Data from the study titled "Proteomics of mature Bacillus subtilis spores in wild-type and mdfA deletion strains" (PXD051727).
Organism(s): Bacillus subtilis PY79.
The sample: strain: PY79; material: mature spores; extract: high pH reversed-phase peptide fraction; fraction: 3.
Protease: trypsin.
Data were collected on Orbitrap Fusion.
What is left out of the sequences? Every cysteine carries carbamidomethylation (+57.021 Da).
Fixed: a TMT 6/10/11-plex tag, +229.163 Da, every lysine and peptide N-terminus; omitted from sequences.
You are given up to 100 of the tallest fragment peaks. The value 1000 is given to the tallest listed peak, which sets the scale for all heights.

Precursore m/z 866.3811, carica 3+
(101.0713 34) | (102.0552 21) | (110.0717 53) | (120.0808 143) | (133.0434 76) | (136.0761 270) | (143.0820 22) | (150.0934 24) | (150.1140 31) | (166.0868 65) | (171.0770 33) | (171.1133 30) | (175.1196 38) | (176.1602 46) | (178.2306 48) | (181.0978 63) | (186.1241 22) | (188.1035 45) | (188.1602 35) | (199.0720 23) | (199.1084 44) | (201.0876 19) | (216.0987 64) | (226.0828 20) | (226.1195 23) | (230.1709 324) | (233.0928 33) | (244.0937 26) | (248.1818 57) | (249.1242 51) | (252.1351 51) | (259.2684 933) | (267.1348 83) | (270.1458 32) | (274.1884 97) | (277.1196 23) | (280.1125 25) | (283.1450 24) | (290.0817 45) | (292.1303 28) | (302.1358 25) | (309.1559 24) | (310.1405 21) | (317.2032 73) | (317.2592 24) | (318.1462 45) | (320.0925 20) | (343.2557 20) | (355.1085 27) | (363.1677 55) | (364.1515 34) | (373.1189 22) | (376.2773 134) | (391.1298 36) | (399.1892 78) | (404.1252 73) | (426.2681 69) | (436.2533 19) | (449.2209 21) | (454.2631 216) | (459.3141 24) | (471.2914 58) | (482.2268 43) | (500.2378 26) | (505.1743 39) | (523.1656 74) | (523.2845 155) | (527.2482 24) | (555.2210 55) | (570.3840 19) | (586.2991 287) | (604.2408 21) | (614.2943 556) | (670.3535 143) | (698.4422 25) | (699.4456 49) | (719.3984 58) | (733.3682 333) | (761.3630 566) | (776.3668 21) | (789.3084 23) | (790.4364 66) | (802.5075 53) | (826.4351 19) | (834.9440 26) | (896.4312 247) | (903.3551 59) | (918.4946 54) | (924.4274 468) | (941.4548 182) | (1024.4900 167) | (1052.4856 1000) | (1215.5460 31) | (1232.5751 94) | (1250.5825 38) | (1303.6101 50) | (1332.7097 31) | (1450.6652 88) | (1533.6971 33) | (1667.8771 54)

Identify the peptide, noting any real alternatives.
SHCFYQPTAETCENVYNTF
Conf.: 0.99

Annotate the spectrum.
mz,ion
101.0713,Q immonium
102.0552,E immonium
110.0717,H immonium
120.0808,F immonium
133.0434,C(cam) immonium
136.0761,Y immonium
166.0868,y1
171.1133,internal-PT-CO
181.0978,internal-PT-H2O
188.1035,internal-NT-CO
199.1084,internal-PT
201.0876,internal-AE
216.0987,internal-NT
226.0828,internal-EN-H2O
226.1195,internal-QP
230.1709,tag ion
244.0937,internal-EN
249.1242,y2-H2O
252.1351,internal-PTA-H2O
267.1348,y2
270.1458,internal-PTA
290.0817,internal-CE
292.1303,internal-YQ
302.1358,internal-TAE
317.2032,b1
363.1677,y3-H2O
364.1515,y3-NH3
373.1189,internal-ETC-H2O
391.1298,internal-ETC
399.1892,internal-PTAE
404.1252,internal-CEN
426.2681,a2
436.2533,b2-H2O
454.2631,b2
500.2378,internal-PTAET
505.1743,internal-TCEN
586.2991,a3
614.2943,b3
733.3682,a4
761.3630,b4
776.3668,b11²⁺
896.4312,a5
924.4274,b5
1024.4900,a6
1052.4856,b6
1232.5751,b8-H2O
1250.5825,b8
1303.6101,b9-H2O
1450.6652,b10
1533.6971,b11-H2O

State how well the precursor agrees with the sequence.
The calculated m/z is 866.3807, so the error is +0.5 ppm.

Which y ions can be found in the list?
y1 and y2.